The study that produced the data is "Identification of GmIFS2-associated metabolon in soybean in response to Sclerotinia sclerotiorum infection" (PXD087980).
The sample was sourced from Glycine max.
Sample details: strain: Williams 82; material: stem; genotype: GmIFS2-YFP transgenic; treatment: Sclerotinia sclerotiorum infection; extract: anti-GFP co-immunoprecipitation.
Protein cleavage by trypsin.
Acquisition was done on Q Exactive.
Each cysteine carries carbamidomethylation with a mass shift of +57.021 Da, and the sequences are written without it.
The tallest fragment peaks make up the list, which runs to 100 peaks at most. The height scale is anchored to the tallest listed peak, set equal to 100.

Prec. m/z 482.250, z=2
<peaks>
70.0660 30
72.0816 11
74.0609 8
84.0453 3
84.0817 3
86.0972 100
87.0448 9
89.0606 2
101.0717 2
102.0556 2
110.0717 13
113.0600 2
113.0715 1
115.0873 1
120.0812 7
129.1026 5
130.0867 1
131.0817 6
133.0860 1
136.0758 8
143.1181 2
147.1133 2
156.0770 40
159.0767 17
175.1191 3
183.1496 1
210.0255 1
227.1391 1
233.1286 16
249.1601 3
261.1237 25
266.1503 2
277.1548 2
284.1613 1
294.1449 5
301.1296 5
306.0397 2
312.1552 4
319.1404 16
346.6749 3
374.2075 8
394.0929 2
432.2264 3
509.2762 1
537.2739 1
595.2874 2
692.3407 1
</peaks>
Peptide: TGLPYIYH (confident)
Monoisotopic mass: 962.4862 Da
Intensity explained: 81%
Bond coverage: 6 of 7
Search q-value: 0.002
Measured neutral mass: 962.485 Da
Cleavage: one end was not made by the enzyme
Residues whose order the peaks leave open: T1-G2
Ions assigned:
70.0660,imm P
74.0609,a(1)
86.0972,imm L/I
110.0717,imm H
131.0817,a(2)
136.0758,imm Y
156.0770,y(1)
159.0767,b(2)
233.1286,int PY-CO
249.1601,int YI-CO
261.1237,int PY
277.1548,int YI
301.1296,y(2)-H2O
319.1404,y(2)
346.6749,y(5)++
374.2075,int LPY
432.2264,y(3)
537.2739,int PYIY
595.2874,y(4)
692.3407,y(5)